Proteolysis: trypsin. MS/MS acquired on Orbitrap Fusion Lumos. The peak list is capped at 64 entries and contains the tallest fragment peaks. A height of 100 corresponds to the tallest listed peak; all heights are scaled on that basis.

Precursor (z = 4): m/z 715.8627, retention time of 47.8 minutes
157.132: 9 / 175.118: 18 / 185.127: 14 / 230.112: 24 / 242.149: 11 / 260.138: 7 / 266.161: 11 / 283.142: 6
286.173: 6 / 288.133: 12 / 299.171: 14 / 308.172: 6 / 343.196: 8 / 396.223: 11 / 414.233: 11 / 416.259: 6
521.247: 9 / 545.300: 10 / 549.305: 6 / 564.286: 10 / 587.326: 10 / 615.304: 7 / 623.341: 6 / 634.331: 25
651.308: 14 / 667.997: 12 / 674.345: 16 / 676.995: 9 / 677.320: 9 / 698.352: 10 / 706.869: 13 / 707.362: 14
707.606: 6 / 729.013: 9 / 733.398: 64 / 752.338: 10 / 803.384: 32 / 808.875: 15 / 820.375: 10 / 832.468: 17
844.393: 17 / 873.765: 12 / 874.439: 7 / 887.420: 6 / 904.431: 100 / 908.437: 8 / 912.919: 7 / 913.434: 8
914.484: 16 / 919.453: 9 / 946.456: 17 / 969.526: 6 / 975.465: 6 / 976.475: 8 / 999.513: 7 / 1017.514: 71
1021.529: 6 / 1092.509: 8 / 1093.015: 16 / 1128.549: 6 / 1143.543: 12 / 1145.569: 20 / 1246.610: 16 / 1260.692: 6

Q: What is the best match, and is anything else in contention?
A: LQGLHKPVYHALSDC(+57.02)GDHVVIMNTR
Match probability: 99%

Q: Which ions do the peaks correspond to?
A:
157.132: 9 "int(AL-CO)" / 175.118: 18 "y1" / 185.127: 14 "int(AL)" / 230.112: 24 "unknown" / 242.149: 11 "b2" / 260.138: 7 "unknown" / 266.161: 11 "int(HK)" / 283.142: 6 "unknown"
286.173: 6 "unknown" / 288.133: 12 "unknown" / 299.171: 14 "b3" / 308.172: 6 "int(GLH)" / 343.196: 8 "unknown" / 396.223: 11 "unknown" / 414.233: 11 "unknown" / 416.259: 6 "unknown"
521.247: 9 "y4" / 545.300: 10 "unknown" / 549.305: 6 "unknown" / 564.286: 10 "unknown" / 587.326: 10 "b10^2" / 615.304: 7 "unknown" / 623.341: 6 "unknown" / 634.331: 25 "y5"
651.308: 14 "y11^2" / 667.997: 12 "unknown" / 674.345: 16 "unknown" / 676.995: 9 "b18^3" / 677.320: 9 "unknown" / 698.352: 10 "unknown" / 706.869: 13 "unknown" / 707.362: 14 "unknown"
707.606: 6 "unknown" / 729.013: 9 "unknown" / 733.398: 64 "y6" / 752.338: 10 "y13^2" / 803.384: 32 "unknown" / 808.875: 15 "y14^2" / 820.375: 10 "unknown" / 832.468: 17 "y7"
844.393: 17 "y15^2" / 873.765: 12 "y23^3" / 874.439: 7 "unknown" / 887.420: 6 "unknown" / 904.431: 100 "unknown" / 908.437: 8 "unknown" / 912.919: 7 "y16^2" / 913.434: 8 "unknown"
914.484: 16 "unknown" / 919.453: 9 "unknown" / 946.456: 17 "b17^2" / 969.526: 6 "y8" / 975.465: 6 "unknown" / 976.475: 8 "unknown" / 999.513: 7 "unknown" / 1017.514: 71 "unknown"
1021.529: 6 "unknown" / 1092.509: 8 "y19^2" / 1093.015: 16 "y19^2 M+1" / 1128.549: 6 "unknown" / 1143.543: 12 "unknown" / 1145.569: 20 "unknown" / 1246.610: 16 "unknown" / 1260.692: 6 "unknown"

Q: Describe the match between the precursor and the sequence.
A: The error is -1.9 ppm relative to the theoretical m/z of 715.8641.

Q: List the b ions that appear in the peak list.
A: b2, b3, b10, b17 and b18.

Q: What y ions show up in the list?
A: y1, y4, y5, y6, y7, y8, y11, y13, y14, y15, y16, y19 and y23.

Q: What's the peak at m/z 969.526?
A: The ion y8 accounts for m/z 969.526: the last 8 residues (HVVIMNTR), charge 1+.